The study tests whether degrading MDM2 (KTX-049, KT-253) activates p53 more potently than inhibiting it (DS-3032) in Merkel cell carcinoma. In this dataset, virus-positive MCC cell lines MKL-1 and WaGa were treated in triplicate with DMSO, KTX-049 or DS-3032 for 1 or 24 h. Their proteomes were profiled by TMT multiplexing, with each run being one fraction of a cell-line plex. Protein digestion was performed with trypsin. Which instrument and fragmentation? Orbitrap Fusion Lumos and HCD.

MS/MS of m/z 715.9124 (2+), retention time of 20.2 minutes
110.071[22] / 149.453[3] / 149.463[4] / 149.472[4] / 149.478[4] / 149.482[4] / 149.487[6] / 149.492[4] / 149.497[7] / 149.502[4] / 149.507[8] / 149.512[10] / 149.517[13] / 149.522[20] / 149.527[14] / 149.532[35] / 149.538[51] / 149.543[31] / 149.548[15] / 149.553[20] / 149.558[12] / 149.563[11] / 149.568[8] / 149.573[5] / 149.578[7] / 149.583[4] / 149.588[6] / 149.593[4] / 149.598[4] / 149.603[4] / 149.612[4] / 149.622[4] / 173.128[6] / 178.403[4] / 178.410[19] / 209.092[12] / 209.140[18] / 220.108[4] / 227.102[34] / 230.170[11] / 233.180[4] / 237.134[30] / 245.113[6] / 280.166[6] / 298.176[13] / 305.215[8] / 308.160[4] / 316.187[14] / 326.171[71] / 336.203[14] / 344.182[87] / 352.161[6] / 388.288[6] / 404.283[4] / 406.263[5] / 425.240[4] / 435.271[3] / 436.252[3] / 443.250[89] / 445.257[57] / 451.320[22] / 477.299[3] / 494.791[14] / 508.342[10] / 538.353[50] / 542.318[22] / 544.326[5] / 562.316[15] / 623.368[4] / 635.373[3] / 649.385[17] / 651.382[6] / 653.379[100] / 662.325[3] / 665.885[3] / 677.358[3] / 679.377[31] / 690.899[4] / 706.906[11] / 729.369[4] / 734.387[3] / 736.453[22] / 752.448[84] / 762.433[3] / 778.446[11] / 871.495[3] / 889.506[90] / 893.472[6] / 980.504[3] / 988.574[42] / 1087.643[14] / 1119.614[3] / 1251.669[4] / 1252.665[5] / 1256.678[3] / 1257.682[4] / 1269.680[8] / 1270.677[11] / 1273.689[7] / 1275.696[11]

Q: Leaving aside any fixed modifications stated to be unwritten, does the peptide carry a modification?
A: Yes: acetylation on the N-terminus and a TMTpro tag on K10.

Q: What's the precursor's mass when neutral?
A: 1429.810 Da = 2 × (m/z − 1.00728).

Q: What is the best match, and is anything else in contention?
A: [Acetyl]-TTVVVHVDSK[TMTpro] (0.99)

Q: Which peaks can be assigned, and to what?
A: 653.379 (y3) | 889.506 (y5) | 443.250 (b4) | 344.182 (b3) | 752.448 (y4) | 326.171 (b3-H2O) | 445.257 (y5++) | 538.353 (y2) | 988.574 (y6) | 227.102 (b2-H2O) | 679.377 (b6) | 237.134 (internal VH) | 542.318 (b5) | 110.071 (immonium H) | 451.320 (y1) | 209.140 (internal VH-CO) | 1087.643 (y7) | 336.203 (internal VVH) | 316.187 (a3) | 494.791 (y6++) | 706.906 (precursor-H2O++) | 778.446 (b7) | 305.215 (whole tag) | 893.472 (b8) | 352.161 (internal HVD) | 245.113 (b2) | 651.382 (a6) | 544.326 (y7++) | 425.240 (b4-H2O) | 871.495 (y5-H2O) | 435.271 (internal VVVH) | 436.252 (y5-H2O++) | 980.504 (b9) | 635.373 (y3-H2O)

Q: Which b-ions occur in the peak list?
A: b2, b3, b4, b5, b6, b7, b8 and b9.